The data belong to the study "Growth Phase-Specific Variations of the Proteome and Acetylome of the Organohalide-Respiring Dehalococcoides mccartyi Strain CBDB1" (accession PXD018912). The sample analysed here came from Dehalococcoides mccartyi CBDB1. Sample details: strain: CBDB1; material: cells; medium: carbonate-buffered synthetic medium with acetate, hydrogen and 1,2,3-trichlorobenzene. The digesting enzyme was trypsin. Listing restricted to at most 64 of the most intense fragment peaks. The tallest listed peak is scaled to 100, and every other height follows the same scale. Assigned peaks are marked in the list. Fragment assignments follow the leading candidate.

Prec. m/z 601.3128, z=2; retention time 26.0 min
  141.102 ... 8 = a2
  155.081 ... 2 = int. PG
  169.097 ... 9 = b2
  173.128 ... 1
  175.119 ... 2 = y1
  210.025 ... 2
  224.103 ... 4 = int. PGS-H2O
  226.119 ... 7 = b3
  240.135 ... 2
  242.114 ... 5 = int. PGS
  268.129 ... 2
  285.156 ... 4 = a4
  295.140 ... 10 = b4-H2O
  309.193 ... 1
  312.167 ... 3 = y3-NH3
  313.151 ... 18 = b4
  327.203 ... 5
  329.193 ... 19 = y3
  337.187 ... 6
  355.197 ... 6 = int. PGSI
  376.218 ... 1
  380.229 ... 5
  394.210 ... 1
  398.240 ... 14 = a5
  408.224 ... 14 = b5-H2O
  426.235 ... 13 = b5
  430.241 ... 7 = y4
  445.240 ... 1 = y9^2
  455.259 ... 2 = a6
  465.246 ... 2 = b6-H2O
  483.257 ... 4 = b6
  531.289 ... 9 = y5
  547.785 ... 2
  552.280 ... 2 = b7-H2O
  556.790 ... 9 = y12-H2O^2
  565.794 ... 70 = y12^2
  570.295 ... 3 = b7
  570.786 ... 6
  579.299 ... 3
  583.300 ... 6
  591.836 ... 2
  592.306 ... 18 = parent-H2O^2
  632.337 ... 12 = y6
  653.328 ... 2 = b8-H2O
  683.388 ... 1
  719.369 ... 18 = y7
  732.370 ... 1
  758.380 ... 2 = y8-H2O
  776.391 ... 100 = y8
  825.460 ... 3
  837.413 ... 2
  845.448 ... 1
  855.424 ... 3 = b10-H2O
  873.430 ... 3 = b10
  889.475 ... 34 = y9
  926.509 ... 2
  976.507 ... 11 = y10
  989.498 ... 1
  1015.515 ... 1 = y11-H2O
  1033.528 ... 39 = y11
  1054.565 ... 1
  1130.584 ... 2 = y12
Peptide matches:
* APGSIGSTTTPGR (99%)
Molecular formula: C49H84N16O19; Backbone bonds with an ion: 11 of 12; Protein match: Large ribosomal subunit protein uL3 (rplC, Q3ZZM4); Position in protein: 139-151; Species: Dehalococcoides mccartyi